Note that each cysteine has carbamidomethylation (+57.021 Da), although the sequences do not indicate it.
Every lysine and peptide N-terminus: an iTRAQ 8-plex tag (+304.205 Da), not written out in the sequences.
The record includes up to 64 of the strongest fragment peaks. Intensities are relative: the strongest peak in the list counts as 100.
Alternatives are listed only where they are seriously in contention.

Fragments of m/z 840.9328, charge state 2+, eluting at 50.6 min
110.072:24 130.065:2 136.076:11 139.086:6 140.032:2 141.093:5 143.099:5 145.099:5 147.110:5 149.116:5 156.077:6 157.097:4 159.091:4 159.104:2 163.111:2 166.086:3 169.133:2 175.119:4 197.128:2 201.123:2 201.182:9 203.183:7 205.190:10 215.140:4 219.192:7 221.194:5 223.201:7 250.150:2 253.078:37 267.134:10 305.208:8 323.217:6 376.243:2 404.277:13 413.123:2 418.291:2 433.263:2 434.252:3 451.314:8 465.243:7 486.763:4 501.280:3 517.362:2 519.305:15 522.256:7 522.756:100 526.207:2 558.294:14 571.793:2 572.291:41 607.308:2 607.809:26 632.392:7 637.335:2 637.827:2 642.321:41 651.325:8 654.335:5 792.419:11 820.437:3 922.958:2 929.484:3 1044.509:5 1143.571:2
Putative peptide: VDICHDVASITF
Confidence: firm
Also possible: -
PTMs: only the fixed ones; Formula: C67[13C]7H117N18[15N]O23S; Monoisotopic mass: 1679.8496 Da; Precursor mass error: +0.9 ppm; Share of listed intensity explained: 57%; Cleavages seen: 11 of 11; Protein's organism: Penaeus vannamei; Observed mass: 1679.851 Da; Stretches of unproven order: none
Fragment ions: imm(H) = 110.072, y1 = 166.086, int IT-H2O = 197.128, int SI = 201.123, int IT = 215.140, y2 = 267.134, b1 = 404.277, int CHD = 413.123, b2 = 519.305, b6++ = 522.756, int DICH = 526.207, b7++ = 572.291, b8++ = 607.809, b3 = 632.392, b9-H2O++ = 642.321, b9++ = 651.325, b4 = 792.419, b5 = 929.484, b6 = 1044.509, b7 = 1143.571

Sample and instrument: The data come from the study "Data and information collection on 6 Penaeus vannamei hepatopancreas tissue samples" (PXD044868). Sample organism: Penaeus vannamei. The enzyme used for digestion was trypsin. The instrument was Q Exactive HF.